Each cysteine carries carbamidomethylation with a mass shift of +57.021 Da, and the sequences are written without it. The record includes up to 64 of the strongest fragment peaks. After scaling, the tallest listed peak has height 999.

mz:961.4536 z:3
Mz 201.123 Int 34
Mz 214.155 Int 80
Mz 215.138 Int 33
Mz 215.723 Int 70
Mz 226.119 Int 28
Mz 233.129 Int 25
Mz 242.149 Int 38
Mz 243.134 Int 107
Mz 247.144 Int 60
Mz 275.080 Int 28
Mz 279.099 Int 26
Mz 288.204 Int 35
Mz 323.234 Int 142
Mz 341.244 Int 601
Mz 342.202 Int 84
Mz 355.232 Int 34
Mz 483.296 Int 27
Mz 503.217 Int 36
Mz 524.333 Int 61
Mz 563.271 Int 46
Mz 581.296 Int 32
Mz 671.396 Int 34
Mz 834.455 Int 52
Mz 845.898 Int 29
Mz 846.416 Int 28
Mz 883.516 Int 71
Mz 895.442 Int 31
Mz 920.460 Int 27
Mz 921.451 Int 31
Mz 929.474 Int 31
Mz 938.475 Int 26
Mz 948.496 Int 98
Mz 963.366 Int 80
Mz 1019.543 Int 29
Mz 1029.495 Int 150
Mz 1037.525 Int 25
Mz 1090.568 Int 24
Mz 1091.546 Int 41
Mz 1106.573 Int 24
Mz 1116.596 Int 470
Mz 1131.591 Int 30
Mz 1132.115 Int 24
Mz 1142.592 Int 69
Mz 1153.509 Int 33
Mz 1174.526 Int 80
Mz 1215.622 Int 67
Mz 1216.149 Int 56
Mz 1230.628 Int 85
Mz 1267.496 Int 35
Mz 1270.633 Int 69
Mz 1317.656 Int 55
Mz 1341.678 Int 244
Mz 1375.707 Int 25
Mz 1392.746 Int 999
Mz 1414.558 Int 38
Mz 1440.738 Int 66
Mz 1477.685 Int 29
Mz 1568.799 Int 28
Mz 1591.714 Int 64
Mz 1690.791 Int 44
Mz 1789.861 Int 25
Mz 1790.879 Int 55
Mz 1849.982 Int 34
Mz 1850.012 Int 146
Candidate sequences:
- QLYDCNWIVVNCSNPANYFHVIR - 0.99
Modified residues: only the fixed ones; Molecular formula: C129H188N36O36S2; Calculated mass: 2881.3428 Da; Error: -1.3 ppm; Bond coverage: 14 of 22; Protein: 2-oxoglutarate dehydrogenase complex component E1 (ogdha, A0A8M2BJT5); Position in protein: 852-874; Species: Danio rerio; Observed mass: 2881.339 Da
Peak labels:
288.204 → y2 +IR
524.333 → y4 +HV
671.396 → y5 +F
834.455 → y6 +Y
948.496 → y7 +N
1019.543 → y8 +A
1116.596 → y9 +P
1230.628 → y10 +N
1317.656 → y11 +S
1477.685 → y12 +C
1591.714 → y13 +N
1690.791 → y14 +V
845.898 → y14(2+)
1789.861 → y15 +V
895.442 → y15(2+)
242.149 → b2 +QL
503.217 → b4-NH3
963.366 → b7-NH3
1174.526 → b9-H2O
214.155 → a2

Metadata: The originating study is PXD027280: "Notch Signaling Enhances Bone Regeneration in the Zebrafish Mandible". The analysed material came from Danio rerio. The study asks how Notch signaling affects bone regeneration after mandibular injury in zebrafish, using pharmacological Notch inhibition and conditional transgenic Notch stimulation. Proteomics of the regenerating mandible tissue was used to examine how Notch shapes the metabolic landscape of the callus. Homogenized mandible tissue protein (200 µg) digested by FASP with LysC and trypsin, C18 desalted; nanoUPLC 180 min reversed-phase gradient on Q Exactive HF, positive ESI, Top15 data-dependent HCD. Enzyme used for proteolysis: trypsin. Spectrometer: Q Exactive HF. Fragments with a clear isotope pattern were recalculated as singly charged ions.